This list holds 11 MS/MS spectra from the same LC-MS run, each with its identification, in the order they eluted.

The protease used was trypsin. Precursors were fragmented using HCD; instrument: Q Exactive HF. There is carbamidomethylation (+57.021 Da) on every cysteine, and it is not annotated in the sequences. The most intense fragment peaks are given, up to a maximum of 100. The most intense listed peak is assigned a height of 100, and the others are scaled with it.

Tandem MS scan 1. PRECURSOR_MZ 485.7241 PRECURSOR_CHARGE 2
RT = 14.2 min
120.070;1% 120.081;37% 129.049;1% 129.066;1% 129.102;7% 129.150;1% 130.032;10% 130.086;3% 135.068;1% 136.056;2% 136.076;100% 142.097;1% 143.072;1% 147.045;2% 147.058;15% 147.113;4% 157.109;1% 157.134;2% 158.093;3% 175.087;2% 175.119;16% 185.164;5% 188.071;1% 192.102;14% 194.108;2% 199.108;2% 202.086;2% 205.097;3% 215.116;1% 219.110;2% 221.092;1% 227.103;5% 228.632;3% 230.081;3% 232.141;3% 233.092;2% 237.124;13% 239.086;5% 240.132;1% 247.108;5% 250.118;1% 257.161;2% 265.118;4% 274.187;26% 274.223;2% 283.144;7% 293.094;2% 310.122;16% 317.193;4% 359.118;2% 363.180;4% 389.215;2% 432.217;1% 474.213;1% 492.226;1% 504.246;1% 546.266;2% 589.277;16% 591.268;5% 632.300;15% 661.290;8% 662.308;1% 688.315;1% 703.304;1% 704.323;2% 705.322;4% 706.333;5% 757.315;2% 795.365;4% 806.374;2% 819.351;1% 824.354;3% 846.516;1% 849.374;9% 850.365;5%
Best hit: YTNPEMGR via the M+3 peak - good
Peaks accounted for: imm(Y) (136.076); y1 (175.119); y5 (589.277); a2 (237.124); b2-18 (247.108); b2 (265.118); y3 (363.180); y1-17 (158.093); y2 (232.141); y4-18 (474.213); y2-17 (215.116); y1-18 (157.109); y4 (492.226)

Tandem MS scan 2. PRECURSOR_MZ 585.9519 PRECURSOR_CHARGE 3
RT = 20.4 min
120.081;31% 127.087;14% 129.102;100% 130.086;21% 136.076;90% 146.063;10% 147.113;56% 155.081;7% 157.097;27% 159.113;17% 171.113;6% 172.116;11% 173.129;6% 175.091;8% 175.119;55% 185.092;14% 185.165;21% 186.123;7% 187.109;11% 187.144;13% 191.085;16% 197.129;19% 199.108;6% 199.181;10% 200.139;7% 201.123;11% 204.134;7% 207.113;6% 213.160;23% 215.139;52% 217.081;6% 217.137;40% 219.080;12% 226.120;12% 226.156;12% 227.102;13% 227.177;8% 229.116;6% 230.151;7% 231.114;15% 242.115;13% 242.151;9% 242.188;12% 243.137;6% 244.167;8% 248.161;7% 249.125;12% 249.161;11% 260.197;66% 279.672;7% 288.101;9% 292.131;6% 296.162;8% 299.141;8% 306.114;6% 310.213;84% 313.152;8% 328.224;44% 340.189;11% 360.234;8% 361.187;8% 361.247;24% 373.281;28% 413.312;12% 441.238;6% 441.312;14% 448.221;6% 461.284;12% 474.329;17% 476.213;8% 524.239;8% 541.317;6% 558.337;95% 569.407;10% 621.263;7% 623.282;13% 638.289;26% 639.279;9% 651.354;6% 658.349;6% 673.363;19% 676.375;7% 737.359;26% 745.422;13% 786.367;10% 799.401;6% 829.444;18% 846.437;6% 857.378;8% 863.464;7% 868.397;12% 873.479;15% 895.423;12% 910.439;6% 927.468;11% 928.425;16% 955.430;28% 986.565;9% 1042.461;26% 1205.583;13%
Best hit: SPGAYYSENIDPTGKR via the M+1 peak - firm
Peaks accounted for: y5 (558.337); imm(Y) (136.076); y1 (175.119); a2 (157.097); y6 (673.363); b2 (185.092); b3 (242.115); int(PGA) (226.120); y4 (461.284); b6 (639.279); b4 (313.152); b5 (476.213); y3 (360.234); y5^2 (279.672); b6-18 (621.263); a5 (448.221); int(GAY) (292.131); y5-17 (541.317)

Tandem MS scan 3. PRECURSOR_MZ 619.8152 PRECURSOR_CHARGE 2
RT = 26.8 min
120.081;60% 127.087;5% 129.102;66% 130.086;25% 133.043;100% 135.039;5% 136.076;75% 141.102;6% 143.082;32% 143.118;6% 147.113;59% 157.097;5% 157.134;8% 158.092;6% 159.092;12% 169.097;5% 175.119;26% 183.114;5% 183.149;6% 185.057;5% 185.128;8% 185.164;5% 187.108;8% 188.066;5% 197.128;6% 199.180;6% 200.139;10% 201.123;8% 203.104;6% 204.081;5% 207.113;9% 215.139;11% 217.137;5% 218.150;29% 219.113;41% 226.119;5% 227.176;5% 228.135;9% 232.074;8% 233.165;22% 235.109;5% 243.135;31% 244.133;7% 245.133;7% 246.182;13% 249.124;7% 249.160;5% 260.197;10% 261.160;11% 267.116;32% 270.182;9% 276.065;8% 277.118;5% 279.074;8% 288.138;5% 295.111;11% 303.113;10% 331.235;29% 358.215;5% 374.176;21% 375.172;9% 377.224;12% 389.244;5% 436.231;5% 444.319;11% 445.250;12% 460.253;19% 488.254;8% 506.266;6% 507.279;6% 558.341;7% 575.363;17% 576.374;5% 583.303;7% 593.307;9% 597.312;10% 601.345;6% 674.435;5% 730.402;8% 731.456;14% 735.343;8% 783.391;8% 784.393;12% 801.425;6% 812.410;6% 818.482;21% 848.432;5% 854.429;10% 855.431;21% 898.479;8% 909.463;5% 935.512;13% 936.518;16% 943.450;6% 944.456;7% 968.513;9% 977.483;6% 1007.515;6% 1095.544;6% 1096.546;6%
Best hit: AACDSGVMILAK via the M+3 peak - firm
Peaks accounted for: imm(C(cam)) (133.043); y1-18 (129.102); y1 (147.113); b2 (143.082); y3 (331.235); y2 (218.150); y1-17 (130.086); y8 (818.482); y5 (575.363); y7 (731.456); y4 (444.319); y2-18 (200.139); b3 (303.113); y2-17 (201.123); y6 (674.435)

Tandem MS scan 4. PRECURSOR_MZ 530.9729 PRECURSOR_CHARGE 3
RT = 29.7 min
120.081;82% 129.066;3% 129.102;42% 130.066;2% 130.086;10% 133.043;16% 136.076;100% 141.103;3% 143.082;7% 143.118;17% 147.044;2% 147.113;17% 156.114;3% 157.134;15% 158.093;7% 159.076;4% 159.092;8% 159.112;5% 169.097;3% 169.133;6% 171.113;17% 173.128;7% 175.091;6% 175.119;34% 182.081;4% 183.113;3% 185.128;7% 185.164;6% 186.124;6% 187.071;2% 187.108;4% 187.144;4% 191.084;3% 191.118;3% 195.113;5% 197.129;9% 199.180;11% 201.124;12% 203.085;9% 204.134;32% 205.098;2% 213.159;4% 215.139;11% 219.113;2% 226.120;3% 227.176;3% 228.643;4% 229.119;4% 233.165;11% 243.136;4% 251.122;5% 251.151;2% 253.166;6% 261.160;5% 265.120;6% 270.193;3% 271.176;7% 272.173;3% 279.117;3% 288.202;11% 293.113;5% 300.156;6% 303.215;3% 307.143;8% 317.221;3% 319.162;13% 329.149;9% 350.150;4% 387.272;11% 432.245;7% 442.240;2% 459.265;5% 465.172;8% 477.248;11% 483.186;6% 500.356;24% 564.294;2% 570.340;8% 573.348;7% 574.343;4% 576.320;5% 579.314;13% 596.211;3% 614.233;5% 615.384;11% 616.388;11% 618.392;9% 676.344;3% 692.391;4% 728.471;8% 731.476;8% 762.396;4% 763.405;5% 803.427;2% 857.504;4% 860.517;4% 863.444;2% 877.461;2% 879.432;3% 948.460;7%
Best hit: IRDGKYELDLVLR via the M+1 peak - firm
Peaks accounted for: imm(Y) (136.076); y1 (175.119); y4 (500.356); y5 isotope (616.388); y3 (387.272); y2 (288.202); y5 (615.384); y6 (728.471); b5 (570.340); y2-17 (271.176); y1-17 (158.093); b2-17 (253.166); y7 (857.504); b2 (270.193); b4 (442.240)

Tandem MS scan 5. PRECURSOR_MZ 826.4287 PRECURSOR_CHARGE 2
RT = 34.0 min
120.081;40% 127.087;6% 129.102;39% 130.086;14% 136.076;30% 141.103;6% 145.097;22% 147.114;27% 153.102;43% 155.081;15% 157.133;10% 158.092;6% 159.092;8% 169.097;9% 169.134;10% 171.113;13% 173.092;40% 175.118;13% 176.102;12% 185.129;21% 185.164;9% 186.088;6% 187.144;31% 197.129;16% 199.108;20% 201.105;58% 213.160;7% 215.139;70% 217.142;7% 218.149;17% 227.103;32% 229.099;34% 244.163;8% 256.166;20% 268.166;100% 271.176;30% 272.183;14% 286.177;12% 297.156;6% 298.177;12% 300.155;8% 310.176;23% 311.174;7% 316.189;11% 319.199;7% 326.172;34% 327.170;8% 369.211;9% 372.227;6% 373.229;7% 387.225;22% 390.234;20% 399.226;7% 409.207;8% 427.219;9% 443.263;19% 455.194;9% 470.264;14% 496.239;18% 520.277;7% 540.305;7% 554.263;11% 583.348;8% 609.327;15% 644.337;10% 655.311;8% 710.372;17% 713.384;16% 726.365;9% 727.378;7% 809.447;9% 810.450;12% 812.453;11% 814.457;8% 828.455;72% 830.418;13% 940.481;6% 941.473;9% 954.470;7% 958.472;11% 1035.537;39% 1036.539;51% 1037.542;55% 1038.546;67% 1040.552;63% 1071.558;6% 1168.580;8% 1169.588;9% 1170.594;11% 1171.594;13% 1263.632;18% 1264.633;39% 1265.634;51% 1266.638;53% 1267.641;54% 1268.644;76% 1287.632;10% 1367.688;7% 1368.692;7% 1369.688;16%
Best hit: ATITPMPEVTLGEYK via the M+2 peak - firm
Peaks accounted for: b3-18 (268.166); y9 3rd isotope (1038.546); y9 2nd isotope (1037.542); y11 3rd isotope (1266.638); y11 2nd isotope (1265.634); y9 isotope (1036.539); b2 (173.092); y9 (1035.537); y1-18 (129.102); y11 isotope (1264.633); int(PEV) (326.172); imm(Y) (136.076); y1 (147.114); y2 (310.176); b4 (387.225); a2 (145.097); y4 (496.239); y11 (1263.632); y6 (710.372); y5 (609.327); b2-18 (155.081); y1-17 (130.086); b3 (286.177); int(TIT-18) (298.177); y7 isotope (810.450); int(TIT) (316.189); int(PMPEV) (554.263); int(PEVT) (427.219); b4-18 (369.211); y7 (809.447); int(PMPE) (455.194); int(LGE) (300.155); int(PMPEVT) (655.311); int(PEVTL) (540.305); b9 (940.481)

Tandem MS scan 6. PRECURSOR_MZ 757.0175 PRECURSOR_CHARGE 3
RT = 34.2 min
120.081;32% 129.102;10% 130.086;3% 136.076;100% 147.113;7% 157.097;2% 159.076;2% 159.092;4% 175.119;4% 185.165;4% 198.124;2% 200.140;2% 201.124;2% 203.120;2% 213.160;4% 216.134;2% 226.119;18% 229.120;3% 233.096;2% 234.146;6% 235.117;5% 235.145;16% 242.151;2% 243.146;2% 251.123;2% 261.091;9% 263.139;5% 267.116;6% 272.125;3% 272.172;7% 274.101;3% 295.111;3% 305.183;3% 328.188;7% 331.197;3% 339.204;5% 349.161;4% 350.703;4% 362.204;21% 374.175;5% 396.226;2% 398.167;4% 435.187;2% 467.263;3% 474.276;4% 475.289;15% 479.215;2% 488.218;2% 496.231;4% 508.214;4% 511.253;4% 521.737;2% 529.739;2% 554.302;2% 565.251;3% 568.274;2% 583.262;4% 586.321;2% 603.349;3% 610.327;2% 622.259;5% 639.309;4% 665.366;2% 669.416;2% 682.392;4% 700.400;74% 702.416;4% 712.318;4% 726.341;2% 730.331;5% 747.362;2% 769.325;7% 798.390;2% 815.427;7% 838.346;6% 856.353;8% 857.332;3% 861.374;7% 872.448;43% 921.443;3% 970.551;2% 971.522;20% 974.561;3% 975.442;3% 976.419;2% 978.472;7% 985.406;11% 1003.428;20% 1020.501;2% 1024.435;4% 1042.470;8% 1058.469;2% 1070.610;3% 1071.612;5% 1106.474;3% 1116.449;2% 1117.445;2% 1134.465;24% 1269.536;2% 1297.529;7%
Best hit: TGDPHNFSFMYVGDPQIGASK via the M+1 peak - firm
Peaks accounted for: imm(Y) (136.076); y7 (700.400); y9 (872.448); imm(F) (120.081); b10 (1134.465); y4 (362.204); b9 (1003.428); y10 (971.522); int(PQ) (226.119); int(YV-28) (235.145); y5 (475.289); b9-18 (985.406); y1-18 (129.102); b8 (856.353); b7 (769.325); b11 (1297.529); y8 (815.427); y1 (147.113); y2 (234.146); int(MY-28) (267.116); b8-18 (838.346); int(PQI) (339.204); int(YV) (263.139); int(PHNFSF) (730.331); int(PH) (235.117); b6 (622.259); y7^2 (350.703); int(PHNF) (496.231); int(PHNFS) (583.262); int(GDPQ) (398.167); int(PHN) (349.161); y7-18 (682.392); b5 (508.214); y1-17 (130.086); int(MY) (295.111); int(PQIGA) (467.263); y6 (603.349); a10 (1106.474); y3 (305.183); int(VGD) (272.125); b3 (274.101); b10-17 (1117.445); b2 (159.076); int(PQ-28) (198.124); y6-17 (586.321); b10-18 (1116.449); int(VG) (157.097); int(QI) (242.151); y2-18 (216.134); int(PQIG) (396.226); int(YVGD) (435.187); a11 (1269.536); y8-17 (798.390)

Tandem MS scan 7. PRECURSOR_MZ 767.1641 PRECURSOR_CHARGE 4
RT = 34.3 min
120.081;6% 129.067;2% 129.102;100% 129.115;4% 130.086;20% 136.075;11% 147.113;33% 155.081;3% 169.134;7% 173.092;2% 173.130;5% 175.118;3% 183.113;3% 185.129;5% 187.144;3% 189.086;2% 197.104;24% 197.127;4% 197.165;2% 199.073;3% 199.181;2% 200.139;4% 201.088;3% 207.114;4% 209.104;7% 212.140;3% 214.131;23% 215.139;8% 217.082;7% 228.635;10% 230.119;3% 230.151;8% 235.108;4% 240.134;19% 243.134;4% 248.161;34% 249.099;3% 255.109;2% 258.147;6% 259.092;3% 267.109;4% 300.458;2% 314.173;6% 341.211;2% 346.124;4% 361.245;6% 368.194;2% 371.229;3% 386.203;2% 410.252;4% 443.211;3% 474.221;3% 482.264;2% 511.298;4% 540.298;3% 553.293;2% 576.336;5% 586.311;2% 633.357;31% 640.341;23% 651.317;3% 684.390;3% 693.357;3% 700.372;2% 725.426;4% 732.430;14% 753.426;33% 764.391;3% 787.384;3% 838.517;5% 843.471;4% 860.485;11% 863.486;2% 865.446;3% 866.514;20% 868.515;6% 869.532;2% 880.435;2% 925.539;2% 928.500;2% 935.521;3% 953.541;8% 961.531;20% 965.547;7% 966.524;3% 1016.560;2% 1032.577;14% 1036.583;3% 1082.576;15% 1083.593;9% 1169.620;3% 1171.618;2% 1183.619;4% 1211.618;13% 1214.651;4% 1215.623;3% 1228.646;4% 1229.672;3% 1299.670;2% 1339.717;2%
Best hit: GRPVTELLSEEKLAEIEHATQVGGGTLTK via the M+2 peak - firm
Peaks accounted for: y1-18 (129.102); y2 (248.161); b7 (753.426); y1 (147.113); y7 (633.357); b2-17 (197.104); b6 (640.341); b2 (214.131); b8 (866.514); y1-17 (130.086); y10 (961.531); int(EK-18) (240.134); b10 (1082.576); y8 (732.430); y11 (1032.577); b11 (1211.618); y9 (860.485); b9 (953.541); y2-18 (230.151); int(TL) (215.139); int(HA) (209.104); int(PV-28) (169.134); int(SE) (217.082); y3 (361.245); int(LAE) (314.173); int(EK) (258.147); y6 (576.336); a8 (838.517); int(LA) (185.129); int(SEE) (346.124); int(EH) (267.109); b4 (410.252); b5 (511.298); int(EL) (243.134); int(PV) (197.127); a7 (725.426); imm(R) (129.115); int(AT-18) (155.081); y12 (1169.620); int(AEIE) (443.211); int(EH-18) (249.099); int(SE-18) (199.073); int(EE) (259.092); int(TL-28) (187.144); int(AE) (201.088); b9-18 (935.521); int(SEEK) (474.221); int(EKL) (371.229); b12 (1339.717); int(TQVG) (386.203); int(AT) (173.092); int(SE-28) (189.086)

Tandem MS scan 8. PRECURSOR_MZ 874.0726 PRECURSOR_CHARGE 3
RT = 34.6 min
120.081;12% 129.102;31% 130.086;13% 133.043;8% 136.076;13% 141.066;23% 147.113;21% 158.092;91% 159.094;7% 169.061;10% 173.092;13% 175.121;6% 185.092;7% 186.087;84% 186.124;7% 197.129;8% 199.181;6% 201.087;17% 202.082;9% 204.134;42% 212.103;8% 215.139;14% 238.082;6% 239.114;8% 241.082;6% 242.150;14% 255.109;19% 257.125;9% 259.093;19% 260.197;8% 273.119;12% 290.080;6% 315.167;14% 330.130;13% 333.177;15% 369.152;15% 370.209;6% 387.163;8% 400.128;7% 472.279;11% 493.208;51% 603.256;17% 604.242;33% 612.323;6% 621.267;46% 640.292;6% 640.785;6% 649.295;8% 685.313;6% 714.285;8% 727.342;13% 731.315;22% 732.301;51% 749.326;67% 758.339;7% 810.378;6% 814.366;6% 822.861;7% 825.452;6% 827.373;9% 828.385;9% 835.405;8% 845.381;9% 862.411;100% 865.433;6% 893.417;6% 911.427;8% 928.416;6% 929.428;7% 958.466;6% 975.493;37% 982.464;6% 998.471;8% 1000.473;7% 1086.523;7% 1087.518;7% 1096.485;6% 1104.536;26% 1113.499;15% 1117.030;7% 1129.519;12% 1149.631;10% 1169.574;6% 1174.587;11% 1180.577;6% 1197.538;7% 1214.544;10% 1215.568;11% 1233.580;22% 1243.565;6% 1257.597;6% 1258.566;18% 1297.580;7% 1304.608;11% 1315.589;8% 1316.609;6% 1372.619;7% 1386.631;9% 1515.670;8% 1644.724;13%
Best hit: NASNPLTHYDTTAEEILQQCEGK via the M+1 peak - firm
Peaks accounted for: y7 (862.411); a2 (158.092); b2 (186.087); y6 (749.326); y4 (493.208); y6-17 (732.301); y5 (621.267); y2 (204.134); y8 (975.493); y5-17 (604.242); y1-18 (129.102); y9 (1104.536); y6-18 (731.315); y10 (1233.580); y1 (147.113); b3-18 (255.109); int(EE) (259.093); y5-18 (603.256); int(AE) (201.087); b10 (1113.499); b4-18 (369.152); y3 (333.177); int(LQ) (242.150); int(LT) (215.139); y3-18 (315.167); b15 (1644.724); int(PLTHYD) (727.342); int(AEE) (330.130); imm(Y) (136.076); int(TA) (173.092); y1-17 (130.086); b3 (273.119); y10-18 (1215.568); y11 (1304.608); b2-17 (169.061); b11 (1214.544); int(SN) (202.082); b13 (1386.631); y7-17 (845.381); int(QQ) (257.125); b9 (998.471); b14 (1515.670); imm(C(cam)) (133.043); int(LT-18) (197.129); b8 (835.405); int(TH) (239.114); b12-18^2 (649.295); b4 (387.163); int(NP) (212.103); b12 (1315.589); y9-17 (1087.518); a2 isotope (159.094); b12-18 (1297.580); y9-18 (1086.523); y2-18 (186.124); b14^2 (758.339); y19^2 (1117.030); b15^2 (822.861); int(EE-18) (241.082); y8-17 (958.466); int(CE) (290.080); int(LQQ) (370.209)

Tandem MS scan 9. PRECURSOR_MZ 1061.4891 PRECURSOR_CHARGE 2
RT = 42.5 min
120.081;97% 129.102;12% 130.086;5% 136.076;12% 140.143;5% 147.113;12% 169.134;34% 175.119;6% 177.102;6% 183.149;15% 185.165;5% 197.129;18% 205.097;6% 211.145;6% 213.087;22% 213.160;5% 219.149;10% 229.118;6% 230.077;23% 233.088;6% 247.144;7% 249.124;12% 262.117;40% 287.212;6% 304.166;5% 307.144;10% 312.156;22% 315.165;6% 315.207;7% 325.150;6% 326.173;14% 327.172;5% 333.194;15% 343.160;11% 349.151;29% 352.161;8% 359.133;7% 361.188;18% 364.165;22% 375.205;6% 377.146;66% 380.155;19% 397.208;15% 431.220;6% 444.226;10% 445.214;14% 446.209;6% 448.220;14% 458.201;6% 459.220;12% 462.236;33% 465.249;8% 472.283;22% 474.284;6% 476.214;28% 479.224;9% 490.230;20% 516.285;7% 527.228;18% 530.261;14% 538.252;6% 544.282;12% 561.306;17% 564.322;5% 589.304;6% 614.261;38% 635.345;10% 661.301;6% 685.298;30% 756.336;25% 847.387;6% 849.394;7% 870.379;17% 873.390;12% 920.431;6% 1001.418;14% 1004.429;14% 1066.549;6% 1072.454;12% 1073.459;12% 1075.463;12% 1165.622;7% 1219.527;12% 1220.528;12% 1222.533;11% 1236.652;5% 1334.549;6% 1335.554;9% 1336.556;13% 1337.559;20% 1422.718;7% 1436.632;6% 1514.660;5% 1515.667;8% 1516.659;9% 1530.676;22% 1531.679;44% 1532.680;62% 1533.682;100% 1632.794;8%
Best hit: LDGGFVPVDFAMNAASYGCK via the M+3 peak - firm
Peaks accounted for: y14 3rd isotope (1533.682); imm(F) (120.081); int(DGGF) (377.146); y14 2nd isotope (1532.680); y14 isotope (1531.679); int(GGF) (262.117); y5 (614.261); a5 (462.236); y6 (685.298); y7 (756.336); int(DGG) (230.077); int(PVD) (312.156); y3 (364.165); y14 (1530.676); y12 3rd isotope (1337.559); b5 (490.230); int(GGFV) (361.188); y4 (527.228); y8 (870.379); a6 (561.306); y9 (1001.418); int(PVDFA) (530.261); y12 2nd isotope (1336.556); y11 isotope (1220.528); y10 isotope (1073.459); y1 (147.113); y10 (1072.454); imm(Y) (136.076); y11 (1219.527); y1-18 (129.102); b4 (343.160); y2 (307.144); y12 isotope (1335.554); b6 (589.304); b4-18 (325.150); int(PVDFAM) (661.301); a4 (315.165); y12 (1334.549); b2 (229.118); int(GFV) (304.166); y1-17 (130.086)

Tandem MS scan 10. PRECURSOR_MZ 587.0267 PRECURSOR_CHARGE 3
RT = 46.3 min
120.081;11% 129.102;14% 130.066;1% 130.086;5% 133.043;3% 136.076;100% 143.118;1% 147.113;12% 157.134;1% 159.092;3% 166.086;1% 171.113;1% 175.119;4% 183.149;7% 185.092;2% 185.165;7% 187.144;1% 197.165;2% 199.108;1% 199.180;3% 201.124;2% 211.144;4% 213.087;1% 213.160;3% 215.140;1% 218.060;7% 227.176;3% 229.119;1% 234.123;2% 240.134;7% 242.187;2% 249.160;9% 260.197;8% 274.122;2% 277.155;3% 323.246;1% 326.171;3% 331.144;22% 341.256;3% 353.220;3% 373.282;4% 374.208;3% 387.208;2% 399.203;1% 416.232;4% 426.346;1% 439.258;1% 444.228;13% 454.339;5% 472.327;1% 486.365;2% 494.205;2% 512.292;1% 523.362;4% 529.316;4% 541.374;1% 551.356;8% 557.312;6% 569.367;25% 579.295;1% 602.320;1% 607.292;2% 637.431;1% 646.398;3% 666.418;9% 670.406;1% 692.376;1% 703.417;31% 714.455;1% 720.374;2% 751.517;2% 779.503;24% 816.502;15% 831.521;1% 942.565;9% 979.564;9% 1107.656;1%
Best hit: KLVLDPLYLGCLIIK via the M+1 peak - firm
Peaks accounted for: imm(Y) (136.076); y6 (703.417); b5 (569.367); b7 (779.503); int(LGC) (331.144); y7 (816.502); y1-18 (129.102); int(LGCL) (444.228); y1 (147.113); y8 (979.564); b8 (942.565); int(LY-28) (249.160); b6 (666.418); y2 (260.197); b5-18 (551.356); int(PL-28) (183.149); int(GC) (218.060); int(LV-28) (185.165); y1-17 (130.086); b4 (454.339); int(PL) (211.144); y3 (373.282); int(LDP) (326.171); int(LI-28) (199.180); int(LV) (213.160); y5 (646.398); b3 (341.256); int(LY) (277.155); int(PLY) (374.208); int(LI) (227.176); imm(C(cam)) (133.043); int(CL) (274.122); y4 (486.365); b2 (242.187); int(CLI) (387.208); int(DP-28) (185.092); int(LD-28) (201.124); int(YLGC) (494.205); int(LD) (229.119); int(LG) (171.113); int(LG-28) (143.118); int(DP) (213.087); b3-18 (323.246); a5 (541.374); y3^2 (187.144); a4 (426.346); int(LDPL) (439.258)

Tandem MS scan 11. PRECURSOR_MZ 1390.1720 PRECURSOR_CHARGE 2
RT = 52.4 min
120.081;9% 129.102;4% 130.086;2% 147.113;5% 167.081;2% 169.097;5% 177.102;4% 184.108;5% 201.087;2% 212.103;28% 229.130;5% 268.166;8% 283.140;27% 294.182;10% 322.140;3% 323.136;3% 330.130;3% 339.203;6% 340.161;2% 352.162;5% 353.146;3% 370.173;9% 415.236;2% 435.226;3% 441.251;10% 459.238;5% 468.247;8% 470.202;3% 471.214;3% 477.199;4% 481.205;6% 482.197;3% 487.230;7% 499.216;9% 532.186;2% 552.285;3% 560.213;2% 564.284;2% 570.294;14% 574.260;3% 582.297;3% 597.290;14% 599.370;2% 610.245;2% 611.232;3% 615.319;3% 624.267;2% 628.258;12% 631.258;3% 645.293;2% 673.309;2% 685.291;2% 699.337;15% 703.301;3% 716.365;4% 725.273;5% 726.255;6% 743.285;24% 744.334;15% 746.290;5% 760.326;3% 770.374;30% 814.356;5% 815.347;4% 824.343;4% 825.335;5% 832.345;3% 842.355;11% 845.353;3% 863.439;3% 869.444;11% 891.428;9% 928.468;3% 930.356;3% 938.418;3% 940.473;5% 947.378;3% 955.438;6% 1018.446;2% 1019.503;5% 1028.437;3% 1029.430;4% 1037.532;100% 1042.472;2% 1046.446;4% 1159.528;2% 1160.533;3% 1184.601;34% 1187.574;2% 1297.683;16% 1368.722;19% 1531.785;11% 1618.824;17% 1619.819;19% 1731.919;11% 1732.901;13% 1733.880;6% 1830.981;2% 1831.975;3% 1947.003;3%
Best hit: GFPNASEEDVLSYALFPAVAEEFFK via the M+2 peak - firm
Peaks accounted for: y9 (1037.532); y10 (1184.601); y6 (770.374); int(PN) (212.103); int(PNA) (283.140); y12 (1368.722); y14 isotope (1619.819); y14 (1618.824); y11 (1297.683); y5 (699.337); int(PAVAEE) (597.290); y4 (570.294); int(PNASEE) (628.258); y7 (869.444); y15 (1731.919); y13 (1531.785); y3 (441.251); y2 (294.182); int(PNAS) (370.173); int(PNASE) (499.216); imm(F) (120.081); int(PAV) (268.166); int(PAVAE) (468.247); b5 (487.230); int(PAVA) (339.203); int(PA) (169.097); y1 (147.113); int(PN-28) (184.108); a5 (459.238); y8 (940.473); b10 (1046.446); y1-18 (129.102); a2 (177.102); int(AEEF) (477.199); int(LSYA) (435.226); b6 (574.260); b10-18 (1028.437); int(AEE) (330.130); b9 (947.378); y16 isotope (1831.975); b5-17 (470.202); b7 (703.301); y4-18 (552.285); b8 (832.345); b11 isotope (1160.533); int(SYA) (322.140); b9-17 (930.356); b7-18 (685.291); int(FPAV) (415.236); y16 (1830.981); b11 (1159.528); int(AE) (201.087); a10 (1018.446); y1-17 (130.086)